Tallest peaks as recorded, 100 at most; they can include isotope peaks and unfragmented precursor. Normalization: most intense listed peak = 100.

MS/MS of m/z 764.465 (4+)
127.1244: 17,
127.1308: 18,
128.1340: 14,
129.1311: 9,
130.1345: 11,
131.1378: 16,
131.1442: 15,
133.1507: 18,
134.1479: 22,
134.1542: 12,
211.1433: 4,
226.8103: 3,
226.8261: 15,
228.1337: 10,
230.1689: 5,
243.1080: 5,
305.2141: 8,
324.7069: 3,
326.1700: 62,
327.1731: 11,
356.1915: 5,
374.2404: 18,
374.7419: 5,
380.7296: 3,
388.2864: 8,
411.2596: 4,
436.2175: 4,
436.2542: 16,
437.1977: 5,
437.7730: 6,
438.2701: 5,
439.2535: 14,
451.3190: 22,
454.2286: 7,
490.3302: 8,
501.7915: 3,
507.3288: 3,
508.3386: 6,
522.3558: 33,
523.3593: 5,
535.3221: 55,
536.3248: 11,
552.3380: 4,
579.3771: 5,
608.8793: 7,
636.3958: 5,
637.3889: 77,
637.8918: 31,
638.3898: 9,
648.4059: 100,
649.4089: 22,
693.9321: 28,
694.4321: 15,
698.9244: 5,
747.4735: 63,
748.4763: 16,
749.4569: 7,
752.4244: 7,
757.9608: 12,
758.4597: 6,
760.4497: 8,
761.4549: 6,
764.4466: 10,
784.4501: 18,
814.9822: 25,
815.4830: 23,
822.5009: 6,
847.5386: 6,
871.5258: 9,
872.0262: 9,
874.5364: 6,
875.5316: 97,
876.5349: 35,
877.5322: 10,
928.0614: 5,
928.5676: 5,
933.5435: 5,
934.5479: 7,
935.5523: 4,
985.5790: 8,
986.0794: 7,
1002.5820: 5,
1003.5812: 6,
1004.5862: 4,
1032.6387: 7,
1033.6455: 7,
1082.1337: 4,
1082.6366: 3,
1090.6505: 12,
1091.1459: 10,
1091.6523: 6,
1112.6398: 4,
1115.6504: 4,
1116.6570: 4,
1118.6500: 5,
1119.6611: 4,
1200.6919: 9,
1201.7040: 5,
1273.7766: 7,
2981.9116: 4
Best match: (+304.21)-MVIVQPLDLLNQIGK(+304.21)FDAK(+304.21)
How sure: fairly confident
Modified residues: a TMTpro tag on the N-terminus, a TMTpro tag on K15 and a TMTpro tag on K19
Theoretical neutral mass: 3053.8133 Da
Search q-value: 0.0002
Protein: Small ribosomal subunit protein uS9 (rpsI, Q6MQH4)
Protein positions: 48-66
Organism: Bdellovibrio bacteriovorus
Marked peaks: 127.1244 [tag reporter], 127.1308 [tag reporter], 128.1340 [tag reporter], 129.1311 [tag reporter], 130.1345 [tag reporter], 131.1378 [tag reporter], 131.1442 [tag reporter], 133.1507 [tag reporter], 134.1479 [tag reporter], 134.1542 [tag reporter], 211.1433 [int PL], 228.1337 [int VQ], 243.1080 [int NQ], 305.2141 [tag ion], 326.1700 [int PLD], 327.1731 [int PLD iso1], 356.1915 [int LNQ], 436.2542 [b1], 438.2701 [int IVQP], 439.2535 [int PLDL], 451.3190 [y1], 454.2286 [int QPLD], 490.3302 [int GK(+304.21)], 507.3288 [a2], 522.3558 [y2], 523.3593 [y2 iso1], 535.3221 [b2], 536.3248 [b2 iso1], 552.3380 [int PLDLL], 608.8793 [y5 2+], 637.3889 [y3], 638.3898 [y3 iso1], 648.4059 [b3], 649.4089 [b3 iso1], 693.9321 [y7 2+], 694.4321 [y7 2+ iso1], 747.4735 [b4], 748.4763 [b4 iso1], 752.4244 [int GK(+304.21)FD], 757.9608 [y8 2+], 758.4597 [y8 2+ iso1], 784.4501 [y4], 814.9822 [y9 2+], 815.4830 [y9 2+ iso1], 847.5386 [a5], 871.5258 [y10 2+], 872.0262 [y10 2+ iso1], 875.5316 [b5], 876.5349 [b5 iso1], 877.5322 [b5 iso2], 928.0614 [y11 2+], 928.5676 [y11 2+ iso1], 985.5790 [y12 2+], 986.0794 [y12 2+ iso1], 1082.1337 [y14-NH3 2+], 1082.6366 [y14-NH3 2+ iso1], 1090.6505 [y14 2+], 1091.1459 [y14 2+ iso1], 1091.6523 [y14 2+ iso2], 1200.6919 [b8], 1201.7040 [b8 iso1], 1273.7766 [y6]

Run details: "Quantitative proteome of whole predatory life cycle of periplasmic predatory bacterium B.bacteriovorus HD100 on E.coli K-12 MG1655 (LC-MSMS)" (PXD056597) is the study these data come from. Sample source (organism): Bdellovibrio bacteriovorus HD100. Experimental condition: strain: HD100 and K-12 MG1655; material: cell pellet; genotype: wild type; medium: Ca/HEPES buffer. The protein sample was treated with trypsin for digestion. Instrument: Orbitrap Fusion Lumos.